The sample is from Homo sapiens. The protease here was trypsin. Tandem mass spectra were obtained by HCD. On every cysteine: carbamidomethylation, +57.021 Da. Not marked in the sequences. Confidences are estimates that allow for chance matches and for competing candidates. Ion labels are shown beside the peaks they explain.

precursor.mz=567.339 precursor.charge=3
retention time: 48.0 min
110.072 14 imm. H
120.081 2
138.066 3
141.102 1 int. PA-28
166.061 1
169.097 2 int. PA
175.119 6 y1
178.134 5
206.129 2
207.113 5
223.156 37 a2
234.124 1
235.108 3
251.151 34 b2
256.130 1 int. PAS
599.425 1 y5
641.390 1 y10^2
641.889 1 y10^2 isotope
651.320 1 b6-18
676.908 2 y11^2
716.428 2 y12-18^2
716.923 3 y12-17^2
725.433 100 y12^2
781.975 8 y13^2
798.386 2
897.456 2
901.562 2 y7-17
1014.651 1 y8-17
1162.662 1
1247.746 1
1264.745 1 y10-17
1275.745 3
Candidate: HLPASYLYRVVLLR
Match confidence: very likely, 90%
Cleavages seen: 6 of 13; Protein match: Raftlin-2 (RFTN2, Q52LD8); Position in protein: 91-104; Taxon: Homo sapiens